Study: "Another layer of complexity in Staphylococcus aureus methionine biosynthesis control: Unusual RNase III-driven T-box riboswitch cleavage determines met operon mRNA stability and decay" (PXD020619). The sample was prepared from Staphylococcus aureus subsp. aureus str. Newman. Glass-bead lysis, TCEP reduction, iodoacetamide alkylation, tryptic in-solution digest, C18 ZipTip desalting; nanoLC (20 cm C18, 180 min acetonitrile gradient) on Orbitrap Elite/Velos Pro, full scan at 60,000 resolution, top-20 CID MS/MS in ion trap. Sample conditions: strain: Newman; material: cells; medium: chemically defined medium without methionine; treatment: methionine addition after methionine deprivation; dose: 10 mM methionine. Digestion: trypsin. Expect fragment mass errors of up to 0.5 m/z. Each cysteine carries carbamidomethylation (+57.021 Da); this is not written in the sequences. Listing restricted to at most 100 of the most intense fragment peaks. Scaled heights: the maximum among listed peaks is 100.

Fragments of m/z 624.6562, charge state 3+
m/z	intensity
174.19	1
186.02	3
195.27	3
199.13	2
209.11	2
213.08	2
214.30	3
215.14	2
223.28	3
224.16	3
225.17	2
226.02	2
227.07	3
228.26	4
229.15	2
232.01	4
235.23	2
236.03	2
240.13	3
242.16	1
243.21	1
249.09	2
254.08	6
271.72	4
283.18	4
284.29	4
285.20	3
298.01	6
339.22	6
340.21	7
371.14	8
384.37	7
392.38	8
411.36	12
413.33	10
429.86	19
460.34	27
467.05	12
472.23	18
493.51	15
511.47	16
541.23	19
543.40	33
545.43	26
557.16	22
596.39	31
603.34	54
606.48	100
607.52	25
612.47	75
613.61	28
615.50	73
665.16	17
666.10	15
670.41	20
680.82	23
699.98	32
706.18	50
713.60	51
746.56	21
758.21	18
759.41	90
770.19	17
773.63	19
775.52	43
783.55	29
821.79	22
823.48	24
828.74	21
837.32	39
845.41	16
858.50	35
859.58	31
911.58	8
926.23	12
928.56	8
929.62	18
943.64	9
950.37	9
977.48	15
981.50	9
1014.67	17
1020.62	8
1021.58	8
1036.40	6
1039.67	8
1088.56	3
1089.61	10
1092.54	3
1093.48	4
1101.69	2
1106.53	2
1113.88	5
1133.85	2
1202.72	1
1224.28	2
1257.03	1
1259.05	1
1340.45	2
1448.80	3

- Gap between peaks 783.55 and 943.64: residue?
  The residue matching the gap of 160.09 is cysteine (C) with carbamidomethylation, residue mass 160.03.

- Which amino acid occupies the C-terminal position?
  K, that is, lysine.

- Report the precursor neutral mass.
  In daltons, 1870.947, from (m/z − 1.00728) × 3.

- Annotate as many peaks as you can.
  {"254.08": "y2", "283.18": "b2-NH3", "384.37": "y3-NH3", "392.38": "b6 2+", "413.33": "b3", "429.86": "y7 2+", "472.23": "b7 2+", "541.23": "b4", "545.43": "y9 2+", "557.16": "b9 2+", "670.41": "b5", "759.41": "y6", "783.55": "b6", "858.50": "y7", "911.58": "y8-H2O", "929.62": "y8", "943.64": "b7", "1014.67": "b8", "1089.61": "y9", "1202.72": "y10"}

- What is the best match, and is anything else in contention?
  K[+8.0142]YLQEICAVDQDFVK[+8.0142]
Confidence in the match: 0.99

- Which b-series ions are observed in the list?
  b3, b4, b5, b6, b7, b8 and b9.